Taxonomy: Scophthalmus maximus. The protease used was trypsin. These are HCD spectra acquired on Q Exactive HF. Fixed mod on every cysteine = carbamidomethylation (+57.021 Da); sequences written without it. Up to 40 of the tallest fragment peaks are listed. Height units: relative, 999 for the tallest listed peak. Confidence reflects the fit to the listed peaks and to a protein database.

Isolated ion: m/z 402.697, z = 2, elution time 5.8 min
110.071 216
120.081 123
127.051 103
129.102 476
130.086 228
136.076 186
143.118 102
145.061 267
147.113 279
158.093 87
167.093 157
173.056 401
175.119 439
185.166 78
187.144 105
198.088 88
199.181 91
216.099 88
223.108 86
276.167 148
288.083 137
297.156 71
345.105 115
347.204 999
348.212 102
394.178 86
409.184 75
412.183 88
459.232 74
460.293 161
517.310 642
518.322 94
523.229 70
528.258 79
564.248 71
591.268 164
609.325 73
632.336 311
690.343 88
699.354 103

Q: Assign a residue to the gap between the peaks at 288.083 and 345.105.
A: The gap equals 57.022 and corresponds to glycine (G), which has a residue mass of 57.021.

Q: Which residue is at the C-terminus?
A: Arginine [R].

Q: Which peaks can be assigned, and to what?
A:
  347.204 y3
  517.310 y5
  175.119 y1
  173.056 b2
  632.336 y6
  145.061 a2
  460.293 y4
  276.167 y2
  288.083 b3
  345.105 b4
  158.093 y1-NH3

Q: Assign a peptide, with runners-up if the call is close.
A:
  DGDGIATR 0.99